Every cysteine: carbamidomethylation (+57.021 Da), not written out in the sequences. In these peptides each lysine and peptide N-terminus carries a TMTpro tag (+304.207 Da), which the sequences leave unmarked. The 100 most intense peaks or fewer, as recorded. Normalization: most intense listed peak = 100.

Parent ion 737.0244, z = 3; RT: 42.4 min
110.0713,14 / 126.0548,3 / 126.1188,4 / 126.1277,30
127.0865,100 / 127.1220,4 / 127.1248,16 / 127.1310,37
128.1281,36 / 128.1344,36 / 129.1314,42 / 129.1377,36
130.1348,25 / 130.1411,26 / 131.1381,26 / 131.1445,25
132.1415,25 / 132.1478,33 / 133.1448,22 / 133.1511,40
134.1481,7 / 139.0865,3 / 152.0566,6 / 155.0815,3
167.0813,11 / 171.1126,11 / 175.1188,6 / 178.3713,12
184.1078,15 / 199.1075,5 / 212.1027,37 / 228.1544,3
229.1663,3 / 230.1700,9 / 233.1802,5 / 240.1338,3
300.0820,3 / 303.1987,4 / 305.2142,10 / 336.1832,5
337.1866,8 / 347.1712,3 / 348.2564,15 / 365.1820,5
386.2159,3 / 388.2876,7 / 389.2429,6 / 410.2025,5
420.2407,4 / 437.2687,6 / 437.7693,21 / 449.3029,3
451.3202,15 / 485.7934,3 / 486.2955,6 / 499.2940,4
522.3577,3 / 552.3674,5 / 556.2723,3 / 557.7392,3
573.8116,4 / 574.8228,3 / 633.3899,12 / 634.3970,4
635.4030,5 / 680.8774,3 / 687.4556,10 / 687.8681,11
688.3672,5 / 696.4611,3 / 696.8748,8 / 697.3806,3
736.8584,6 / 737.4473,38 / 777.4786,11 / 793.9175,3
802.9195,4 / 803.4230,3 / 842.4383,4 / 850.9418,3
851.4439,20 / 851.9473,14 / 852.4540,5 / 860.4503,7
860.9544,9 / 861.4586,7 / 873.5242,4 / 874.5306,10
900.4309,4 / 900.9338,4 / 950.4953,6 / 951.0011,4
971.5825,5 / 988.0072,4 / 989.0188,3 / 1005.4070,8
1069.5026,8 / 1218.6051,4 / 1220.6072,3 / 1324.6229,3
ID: NGS(ph)DDNNHPPPQTK
Probability correct: 0.90
Mods: phosphorylation on S3
Elemental formula: C77[13C]14H144N23[15N]4O34P
Species: Mus musculus
Peak identities:
129.1314,reporter
133.1511,reporter
127.1310,reporter
128.1344,reporter
128.1281,reporter
129.1377,reporter
132.1478,reporter
126.1277,reporter
130.1411,reporter
131.1381,reporter
130.1348,reporter
131.1445,reporter
132.1415,reporter
133.1448,reporter
437.7693,y5^2
127.1248,reporter
451.3202,y1
110.0713,H immonium
777.4786,y4
305.2142,intact tag
874.5306,y5
134.1481,reporter
486.2955,y6^2
389.2429,y4^2
552.3674,y2
971.5825,y6
127.1220,reporter
126.1188,reporter

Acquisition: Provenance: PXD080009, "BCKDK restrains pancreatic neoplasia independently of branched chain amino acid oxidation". Organism(s): Mus musculus. The sample: material: pancreas tissue; extract: phosphopeptide enrichment (Fe-NTA). The digestion used trypsin. For these measurements the instrument was Orbitrap Fusion Lumos and fragmentation was done by HCD.